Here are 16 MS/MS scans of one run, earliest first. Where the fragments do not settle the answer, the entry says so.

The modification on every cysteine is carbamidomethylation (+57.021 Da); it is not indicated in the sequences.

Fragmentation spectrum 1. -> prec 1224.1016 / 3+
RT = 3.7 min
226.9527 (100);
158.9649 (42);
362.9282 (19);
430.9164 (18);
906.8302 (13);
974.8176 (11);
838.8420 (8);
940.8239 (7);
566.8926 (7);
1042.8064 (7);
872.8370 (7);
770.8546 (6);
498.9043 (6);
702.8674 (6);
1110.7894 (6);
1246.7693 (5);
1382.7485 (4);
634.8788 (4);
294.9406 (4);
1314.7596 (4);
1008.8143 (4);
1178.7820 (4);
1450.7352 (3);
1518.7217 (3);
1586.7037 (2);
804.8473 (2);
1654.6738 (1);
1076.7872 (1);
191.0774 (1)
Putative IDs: unassigned

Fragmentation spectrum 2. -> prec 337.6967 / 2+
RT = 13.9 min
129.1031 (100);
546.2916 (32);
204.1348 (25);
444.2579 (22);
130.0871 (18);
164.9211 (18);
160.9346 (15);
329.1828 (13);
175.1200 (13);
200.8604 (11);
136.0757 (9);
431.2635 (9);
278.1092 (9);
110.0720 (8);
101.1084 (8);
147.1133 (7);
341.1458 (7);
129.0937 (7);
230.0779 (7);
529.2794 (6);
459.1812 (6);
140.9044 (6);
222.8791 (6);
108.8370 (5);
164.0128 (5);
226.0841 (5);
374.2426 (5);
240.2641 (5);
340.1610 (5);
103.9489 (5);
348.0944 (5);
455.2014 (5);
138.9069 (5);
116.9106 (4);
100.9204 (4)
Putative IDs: {"KDGGIGK": "fairly confident"}
Modified residues: none
Calculated monoisotopic mass: 673.3759 Da
Precursor mass error: +4.4 ppm
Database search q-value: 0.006
Ion assignments: 101.1084 [a1], 129.1031 [y1-18], 130.0871 [y1-17], 147.1133 [y1], 204.1348 [y2], 230.0779 [internal-DGG], 329.1828 [prec-17^2], 340.1610 [b4-18], 341.1458 [b4-17], 374.2426 [y4], 431.2635 [y5], 546.2916 [y6]

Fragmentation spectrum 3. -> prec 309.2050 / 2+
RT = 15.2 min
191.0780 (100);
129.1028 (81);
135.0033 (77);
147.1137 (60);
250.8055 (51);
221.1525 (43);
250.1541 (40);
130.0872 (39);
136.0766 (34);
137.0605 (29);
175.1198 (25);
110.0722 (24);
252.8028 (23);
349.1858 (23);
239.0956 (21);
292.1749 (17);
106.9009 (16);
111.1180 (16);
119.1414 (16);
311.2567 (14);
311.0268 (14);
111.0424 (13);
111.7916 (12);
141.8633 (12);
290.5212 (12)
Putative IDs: unassigned

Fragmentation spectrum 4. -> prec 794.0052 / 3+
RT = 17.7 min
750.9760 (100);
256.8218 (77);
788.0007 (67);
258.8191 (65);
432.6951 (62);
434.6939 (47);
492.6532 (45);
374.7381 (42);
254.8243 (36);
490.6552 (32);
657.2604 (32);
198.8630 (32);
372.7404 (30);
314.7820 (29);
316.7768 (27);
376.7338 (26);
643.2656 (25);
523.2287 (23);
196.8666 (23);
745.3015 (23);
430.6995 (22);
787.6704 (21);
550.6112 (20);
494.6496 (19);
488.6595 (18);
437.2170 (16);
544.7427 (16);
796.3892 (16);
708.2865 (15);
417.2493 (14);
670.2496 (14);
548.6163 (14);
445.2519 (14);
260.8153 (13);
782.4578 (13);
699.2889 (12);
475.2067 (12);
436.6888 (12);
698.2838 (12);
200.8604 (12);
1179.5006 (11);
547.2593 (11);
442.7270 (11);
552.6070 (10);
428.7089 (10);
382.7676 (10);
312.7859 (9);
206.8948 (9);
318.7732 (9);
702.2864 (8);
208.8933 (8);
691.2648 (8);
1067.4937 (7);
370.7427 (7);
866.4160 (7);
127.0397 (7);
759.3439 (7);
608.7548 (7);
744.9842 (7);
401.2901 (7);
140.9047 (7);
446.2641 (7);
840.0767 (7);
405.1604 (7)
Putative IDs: none found

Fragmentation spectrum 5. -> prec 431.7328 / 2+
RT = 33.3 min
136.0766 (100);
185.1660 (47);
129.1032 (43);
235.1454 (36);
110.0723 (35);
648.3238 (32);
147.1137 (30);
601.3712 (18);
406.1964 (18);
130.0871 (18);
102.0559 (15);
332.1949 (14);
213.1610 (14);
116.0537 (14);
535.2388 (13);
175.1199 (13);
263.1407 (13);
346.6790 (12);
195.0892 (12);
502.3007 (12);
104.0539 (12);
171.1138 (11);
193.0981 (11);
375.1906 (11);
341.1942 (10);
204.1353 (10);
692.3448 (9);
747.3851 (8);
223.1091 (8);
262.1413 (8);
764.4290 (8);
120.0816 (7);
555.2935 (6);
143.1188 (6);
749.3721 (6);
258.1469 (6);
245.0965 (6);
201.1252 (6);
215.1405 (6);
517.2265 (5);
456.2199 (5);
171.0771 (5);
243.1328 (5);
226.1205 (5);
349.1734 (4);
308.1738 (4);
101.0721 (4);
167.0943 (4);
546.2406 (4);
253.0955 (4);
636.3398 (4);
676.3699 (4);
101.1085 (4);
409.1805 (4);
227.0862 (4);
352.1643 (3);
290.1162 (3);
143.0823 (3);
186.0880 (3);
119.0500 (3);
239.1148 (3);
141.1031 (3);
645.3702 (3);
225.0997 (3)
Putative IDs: no reliable match
Several fragments fit a peptide of similar m/z: LVIEGSDK [z=2] - 147.1137 [y1], 213.1610 [b2], 262.1413 [y2], 349.1734 [y3], 406.1964 [y4], 535.2388 [y5], 648.3238 [y6], 747.3851 [y7]

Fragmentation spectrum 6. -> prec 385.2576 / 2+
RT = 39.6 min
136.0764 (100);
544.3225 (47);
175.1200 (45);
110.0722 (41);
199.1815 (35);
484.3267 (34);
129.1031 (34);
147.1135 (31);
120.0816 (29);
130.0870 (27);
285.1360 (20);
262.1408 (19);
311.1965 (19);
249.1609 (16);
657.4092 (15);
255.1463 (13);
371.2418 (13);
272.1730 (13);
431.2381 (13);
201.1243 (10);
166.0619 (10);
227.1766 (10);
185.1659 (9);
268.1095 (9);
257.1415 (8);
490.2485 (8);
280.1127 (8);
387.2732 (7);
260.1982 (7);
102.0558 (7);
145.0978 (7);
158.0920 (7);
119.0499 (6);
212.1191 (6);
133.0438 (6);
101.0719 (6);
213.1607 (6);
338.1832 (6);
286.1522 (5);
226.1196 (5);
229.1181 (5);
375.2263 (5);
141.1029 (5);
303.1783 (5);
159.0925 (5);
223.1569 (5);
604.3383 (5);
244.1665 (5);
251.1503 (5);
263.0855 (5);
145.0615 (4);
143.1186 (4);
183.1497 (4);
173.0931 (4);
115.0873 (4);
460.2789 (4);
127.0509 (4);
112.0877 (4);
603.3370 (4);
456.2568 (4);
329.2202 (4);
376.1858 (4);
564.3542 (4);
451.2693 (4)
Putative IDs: no confident match

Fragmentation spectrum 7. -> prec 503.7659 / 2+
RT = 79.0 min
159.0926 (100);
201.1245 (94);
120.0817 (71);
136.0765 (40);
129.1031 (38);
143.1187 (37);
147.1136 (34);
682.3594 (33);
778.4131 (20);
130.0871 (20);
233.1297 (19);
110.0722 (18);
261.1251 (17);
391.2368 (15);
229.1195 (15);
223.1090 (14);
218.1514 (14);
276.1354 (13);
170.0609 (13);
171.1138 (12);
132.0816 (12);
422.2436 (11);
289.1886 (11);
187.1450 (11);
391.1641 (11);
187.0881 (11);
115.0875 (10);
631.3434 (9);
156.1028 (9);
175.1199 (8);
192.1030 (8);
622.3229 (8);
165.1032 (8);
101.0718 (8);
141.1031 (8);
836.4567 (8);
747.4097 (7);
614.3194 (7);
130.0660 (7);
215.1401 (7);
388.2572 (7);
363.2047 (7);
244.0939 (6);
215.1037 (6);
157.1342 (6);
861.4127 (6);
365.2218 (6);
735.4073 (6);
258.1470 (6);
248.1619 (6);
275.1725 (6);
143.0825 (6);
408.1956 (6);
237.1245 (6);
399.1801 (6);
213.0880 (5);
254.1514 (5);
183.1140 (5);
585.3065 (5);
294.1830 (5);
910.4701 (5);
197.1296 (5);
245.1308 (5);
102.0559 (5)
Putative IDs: {"DIFQDVAAK": "fairly confident"}
Modified residues: none
Calculated monoisotopic mass: 1005.5131 Da
Precursor mass error: +4.1 ppm
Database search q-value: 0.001
Ion assignments: 101.0718 [immonium Q], 120.0817 [immonium F], 129.1031 [y1-18], 130.0871 [y1-17], 147.1136 [y1], 201.1245 [a2], 218.1514 [y2], 229.1195 [b2], 289.1886 [y3], 388.2572 [y4], 391.1641 [internal-FQD], 614.3194 [y6-17], 631.3434 [y6], 778.4131 [y7]

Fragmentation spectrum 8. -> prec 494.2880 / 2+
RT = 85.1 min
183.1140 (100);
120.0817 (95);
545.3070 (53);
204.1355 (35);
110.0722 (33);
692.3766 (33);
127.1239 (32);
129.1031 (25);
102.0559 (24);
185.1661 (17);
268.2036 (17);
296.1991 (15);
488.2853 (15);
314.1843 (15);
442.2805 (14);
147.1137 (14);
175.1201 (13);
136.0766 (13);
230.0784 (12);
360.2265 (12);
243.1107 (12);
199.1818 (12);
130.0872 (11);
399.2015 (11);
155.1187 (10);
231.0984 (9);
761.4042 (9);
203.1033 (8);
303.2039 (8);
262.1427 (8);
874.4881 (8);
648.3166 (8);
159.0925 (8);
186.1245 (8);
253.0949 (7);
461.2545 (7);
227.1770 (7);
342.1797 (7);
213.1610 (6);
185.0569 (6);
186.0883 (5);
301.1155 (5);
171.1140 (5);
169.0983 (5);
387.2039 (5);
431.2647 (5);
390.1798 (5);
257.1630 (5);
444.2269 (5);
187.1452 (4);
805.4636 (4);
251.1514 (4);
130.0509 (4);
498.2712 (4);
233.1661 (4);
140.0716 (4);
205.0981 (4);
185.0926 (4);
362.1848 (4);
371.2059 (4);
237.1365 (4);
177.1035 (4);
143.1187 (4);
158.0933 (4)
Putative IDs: {"LLLCALER": "fairly confident"}
Modified residues: only the fixed ones
Calculated monoisotopic mass: 986.5583 Da
Precursor mass error: +3.2 ppm
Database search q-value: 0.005
Ion assignments: 102.0559 [immonium E], 158.0933 [y1-17], 175.1201 [y1], 199.1818 [a2], 227.1770 [b2], 488.2853 [y4], 648.3166 [y5], 761.4042 [y6], 874.4881 [y7]

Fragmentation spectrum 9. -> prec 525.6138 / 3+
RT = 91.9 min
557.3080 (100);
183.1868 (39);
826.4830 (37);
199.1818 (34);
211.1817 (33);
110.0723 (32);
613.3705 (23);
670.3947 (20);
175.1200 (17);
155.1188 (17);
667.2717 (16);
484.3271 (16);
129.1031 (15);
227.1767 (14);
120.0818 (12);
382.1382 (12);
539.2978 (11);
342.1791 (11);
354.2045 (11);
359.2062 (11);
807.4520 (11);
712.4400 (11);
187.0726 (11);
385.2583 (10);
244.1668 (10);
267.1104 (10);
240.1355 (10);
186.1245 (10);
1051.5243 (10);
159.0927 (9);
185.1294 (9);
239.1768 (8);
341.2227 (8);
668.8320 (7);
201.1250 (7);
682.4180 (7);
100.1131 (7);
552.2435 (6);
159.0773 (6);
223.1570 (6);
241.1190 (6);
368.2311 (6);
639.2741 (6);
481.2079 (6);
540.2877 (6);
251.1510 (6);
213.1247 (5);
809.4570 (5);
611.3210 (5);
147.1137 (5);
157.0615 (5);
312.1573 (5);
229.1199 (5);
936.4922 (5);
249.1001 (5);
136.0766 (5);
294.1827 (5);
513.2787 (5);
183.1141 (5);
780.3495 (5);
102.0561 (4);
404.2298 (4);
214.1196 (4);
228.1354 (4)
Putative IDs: unknown

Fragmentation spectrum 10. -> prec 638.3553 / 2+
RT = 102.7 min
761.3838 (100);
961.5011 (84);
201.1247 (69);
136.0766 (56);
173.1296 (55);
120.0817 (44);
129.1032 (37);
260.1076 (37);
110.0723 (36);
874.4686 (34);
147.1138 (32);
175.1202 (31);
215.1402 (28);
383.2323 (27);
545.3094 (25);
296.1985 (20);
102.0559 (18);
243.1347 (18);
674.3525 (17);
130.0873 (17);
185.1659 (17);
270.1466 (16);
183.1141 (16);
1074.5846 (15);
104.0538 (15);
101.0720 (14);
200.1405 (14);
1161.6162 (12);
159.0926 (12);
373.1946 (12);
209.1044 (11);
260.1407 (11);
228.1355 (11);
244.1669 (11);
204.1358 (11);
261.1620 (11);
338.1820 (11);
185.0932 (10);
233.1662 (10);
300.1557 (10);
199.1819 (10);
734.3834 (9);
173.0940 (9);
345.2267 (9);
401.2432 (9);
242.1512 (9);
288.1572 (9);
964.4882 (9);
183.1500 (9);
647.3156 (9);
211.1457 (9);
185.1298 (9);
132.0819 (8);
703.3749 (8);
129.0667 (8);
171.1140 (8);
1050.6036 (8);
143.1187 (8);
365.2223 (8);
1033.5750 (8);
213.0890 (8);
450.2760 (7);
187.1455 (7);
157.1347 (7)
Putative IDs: {"LSISISEAEVAR selected as M+1": "fairly confident"}
Modified residues: none
Calculated monoisotopic mass: 1273.6878 Da
Ion assignments: 102.0559 [immonium E], 143.1187 [internal-VA-28], 171.1140 [internal-VA], 173.1296 [a2], 175.1202 [y1], 183.1141 [b2-18], 201.1247 [b2], 270.1466 [internal-SIS-18], 288.1572 [internal-SIS], 296.1985 [b3-18], 300.1557 [internal-AEV], 345.2267 [y3], 383.2323 [b4-18], 401.2432 [b4], 545.3094 [y5], 674.3525 [y6], 761.3838 [y7], 874.4686 [y8], 961.5011 [y9], 1074.5846 [y10], 1161.6162 [y11]

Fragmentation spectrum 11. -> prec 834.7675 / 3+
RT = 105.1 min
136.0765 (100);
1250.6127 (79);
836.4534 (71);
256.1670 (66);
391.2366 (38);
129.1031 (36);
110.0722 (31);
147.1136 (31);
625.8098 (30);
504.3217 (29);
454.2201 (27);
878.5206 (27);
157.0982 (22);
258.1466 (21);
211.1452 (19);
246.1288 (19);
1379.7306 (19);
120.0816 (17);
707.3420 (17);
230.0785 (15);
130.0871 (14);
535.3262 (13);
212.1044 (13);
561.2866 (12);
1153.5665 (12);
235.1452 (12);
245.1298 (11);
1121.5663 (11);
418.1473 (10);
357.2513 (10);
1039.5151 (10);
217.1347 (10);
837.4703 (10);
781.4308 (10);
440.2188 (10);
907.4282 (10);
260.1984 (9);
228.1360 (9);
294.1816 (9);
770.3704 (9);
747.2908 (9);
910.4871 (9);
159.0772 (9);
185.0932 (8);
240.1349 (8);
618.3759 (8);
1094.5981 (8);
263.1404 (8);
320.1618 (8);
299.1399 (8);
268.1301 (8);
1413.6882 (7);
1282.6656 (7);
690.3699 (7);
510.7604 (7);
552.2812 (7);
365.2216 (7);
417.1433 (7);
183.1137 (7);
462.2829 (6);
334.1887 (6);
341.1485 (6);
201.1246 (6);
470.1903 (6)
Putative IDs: none found

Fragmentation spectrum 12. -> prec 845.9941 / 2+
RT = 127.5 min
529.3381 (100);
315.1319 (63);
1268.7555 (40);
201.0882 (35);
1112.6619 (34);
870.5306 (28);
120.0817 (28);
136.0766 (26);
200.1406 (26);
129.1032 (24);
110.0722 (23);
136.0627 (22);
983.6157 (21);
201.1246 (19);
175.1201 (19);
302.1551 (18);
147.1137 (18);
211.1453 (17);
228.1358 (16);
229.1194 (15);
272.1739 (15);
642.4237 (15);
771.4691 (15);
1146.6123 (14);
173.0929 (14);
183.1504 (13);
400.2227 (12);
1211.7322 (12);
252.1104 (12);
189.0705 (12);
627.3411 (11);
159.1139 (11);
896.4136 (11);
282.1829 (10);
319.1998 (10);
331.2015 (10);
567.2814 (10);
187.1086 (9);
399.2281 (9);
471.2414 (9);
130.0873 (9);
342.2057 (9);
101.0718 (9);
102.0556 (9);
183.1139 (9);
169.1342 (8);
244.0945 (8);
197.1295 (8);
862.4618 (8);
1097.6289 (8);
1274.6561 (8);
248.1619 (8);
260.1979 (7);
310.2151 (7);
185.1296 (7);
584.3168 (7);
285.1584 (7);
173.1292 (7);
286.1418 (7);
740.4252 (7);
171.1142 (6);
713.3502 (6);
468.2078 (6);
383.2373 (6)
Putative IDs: {"HNSISEDIPIVIILK": "tentative"}
Ion assignments: 102.0556 [immonium E], 110.0722 [immonium H], 129.1032 [y1-18], 130.0873 [y1-17], 147.1137 [y1], 252.1104 [b2], 260.1979 [y2], 896.4136 [b8]

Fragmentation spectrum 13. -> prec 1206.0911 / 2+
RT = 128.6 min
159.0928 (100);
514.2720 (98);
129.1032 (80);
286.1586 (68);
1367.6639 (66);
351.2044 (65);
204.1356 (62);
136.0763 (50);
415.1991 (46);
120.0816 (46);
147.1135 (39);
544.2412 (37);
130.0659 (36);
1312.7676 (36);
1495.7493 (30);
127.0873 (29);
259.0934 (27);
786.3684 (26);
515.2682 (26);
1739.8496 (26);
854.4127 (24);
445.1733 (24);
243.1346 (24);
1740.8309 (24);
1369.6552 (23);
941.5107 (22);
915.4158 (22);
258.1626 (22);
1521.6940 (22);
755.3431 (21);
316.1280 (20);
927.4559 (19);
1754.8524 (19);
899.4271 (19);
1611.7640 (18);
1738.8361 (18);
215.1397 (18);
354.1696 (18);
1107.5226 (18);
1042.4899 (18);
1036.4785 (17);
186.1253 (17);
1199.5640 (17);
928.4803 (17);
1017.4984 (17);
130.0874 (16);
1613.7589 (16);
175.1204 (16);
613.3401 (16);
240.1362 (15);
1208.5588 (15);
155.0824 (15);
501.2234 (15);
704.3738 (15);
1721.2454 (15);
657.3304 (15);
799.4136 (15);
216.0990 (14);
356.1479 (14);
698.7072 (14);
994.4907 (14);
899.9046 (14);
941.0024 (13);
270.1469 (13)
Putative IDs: unassigned
Several fragments fit a peptide of similar m/z: VWEELEEKPLDDQWVYFGK [z=2] - 147.1135 [y1], 204.1356 [y2], 351.2044 [y3], 415.1991 [b3], 544.2412 [b4], 786.3684 [b6], 799.4136 [y6], 915.4158 [b7], 1367.6639 [y11], 1495.7493 [y12], 1611.7640 [b13]

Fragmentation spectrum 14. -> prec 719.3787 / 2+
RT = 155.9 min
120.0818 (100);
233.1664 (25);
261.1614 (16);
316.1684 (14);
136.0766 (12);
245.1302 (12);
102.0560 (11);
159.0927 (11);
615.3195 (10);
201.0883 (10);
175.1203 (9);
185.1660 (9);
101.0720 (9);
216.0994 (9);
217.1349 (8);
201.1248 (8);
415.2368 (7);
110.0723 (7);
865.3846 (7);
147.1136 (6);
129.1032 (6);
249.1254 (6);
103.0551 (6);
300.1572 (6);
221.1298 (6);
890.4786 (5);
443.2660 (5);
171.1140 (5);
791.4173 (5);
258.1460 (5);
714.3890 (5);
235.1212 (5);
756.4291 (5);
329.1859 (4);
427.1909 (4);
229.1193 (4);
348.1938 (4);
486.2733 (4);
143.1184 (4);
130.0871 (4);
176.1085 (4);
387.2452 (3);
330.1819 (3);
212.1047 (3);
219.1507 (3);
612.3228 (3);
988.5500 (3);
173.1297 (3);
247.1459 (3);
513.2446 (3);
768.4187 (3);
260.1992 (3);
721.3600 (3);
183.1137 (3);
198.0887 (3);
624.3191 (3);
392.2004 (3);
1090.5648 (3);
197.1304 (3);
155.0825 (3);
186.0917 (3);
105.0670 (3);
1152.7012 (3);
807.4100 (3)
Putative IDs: unknown

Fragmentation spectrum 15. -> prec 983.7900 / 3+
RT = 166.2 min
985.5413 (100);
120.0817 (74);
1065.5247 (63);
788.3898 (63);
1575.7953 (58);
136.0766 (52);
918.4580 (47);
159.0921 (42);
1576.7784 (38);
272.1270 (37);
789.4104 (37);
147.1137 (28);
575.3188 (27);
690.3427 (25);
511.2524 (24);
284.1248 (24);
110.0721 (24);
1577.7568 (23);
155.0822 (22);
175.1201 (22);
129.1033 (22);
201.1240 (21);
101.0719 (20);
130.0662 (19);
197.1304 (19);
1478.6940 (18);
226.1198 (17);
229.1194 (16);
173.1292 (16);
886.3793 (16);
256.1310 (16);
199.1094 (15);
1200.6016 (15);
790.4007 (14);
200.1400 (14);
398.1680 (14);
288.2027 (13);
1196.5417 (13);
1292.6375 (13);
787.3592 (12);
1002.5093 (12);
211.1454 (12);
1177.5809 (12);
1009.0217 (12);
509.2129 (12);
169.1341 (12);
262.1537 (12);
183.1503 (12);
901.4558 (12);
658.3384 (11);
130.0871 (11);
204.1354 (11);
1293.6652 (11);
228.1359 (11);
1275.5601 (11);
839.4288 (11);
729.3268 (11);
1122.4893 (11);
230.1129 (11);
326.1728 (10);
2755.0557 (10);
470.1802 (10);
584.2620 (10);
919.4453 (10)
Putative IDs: {"GSSWEAAVEDGWVPGENLFEVDEAISR": "fairly confident"}
Modified residues: none
Calculated monoisotopic mass: 2948.3464 Da
Precursor mass error: +0.6 ppm
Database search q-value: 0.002
Ion assignments: 120.0817 [immonium F], 159.0921 [immonium W], 175.1201 [y1], 262.1537 [y2], 272.1270 [internal-EAA], 284.1248 [internal-PGE], 398.1680 [internal-PGEN], 511.2524 [internal-PGENL], 575.3188 [y5], 690.3427 [y6], 788.3898 [y14^2], 789.4104 [y7], 918.4580 [y8], 1065.5247 [y9], 1292.6375 [y11], 1478.6940 [y13], 1575.7953 [y14]

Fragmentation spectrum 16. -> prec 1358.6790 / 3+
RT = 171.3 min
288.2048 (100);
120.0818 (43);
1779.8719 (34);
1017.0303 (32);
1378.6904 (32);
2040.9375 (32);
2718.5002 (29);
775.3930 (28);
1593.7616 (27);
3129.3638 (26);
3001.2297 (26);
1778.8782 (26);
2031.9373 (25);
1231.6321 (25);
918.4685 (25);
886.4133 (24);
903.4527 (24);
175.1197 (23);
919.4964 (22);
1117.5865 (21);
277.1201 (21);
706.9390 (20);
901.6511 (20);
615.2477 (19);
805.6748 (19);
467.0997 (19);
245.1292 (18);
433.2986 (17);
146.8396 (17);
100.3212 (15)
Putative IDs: none found

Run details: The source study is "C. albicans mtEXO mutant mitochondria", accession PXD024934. The sample is from Candida albicans. The sample: material: isolated mitochondria; extract: FASP trypsin digest. The protein sample was treated with trypsin for digestion. Mass spectrometer: LTQ Orbitrap Elite. Fragmentation method: HCD.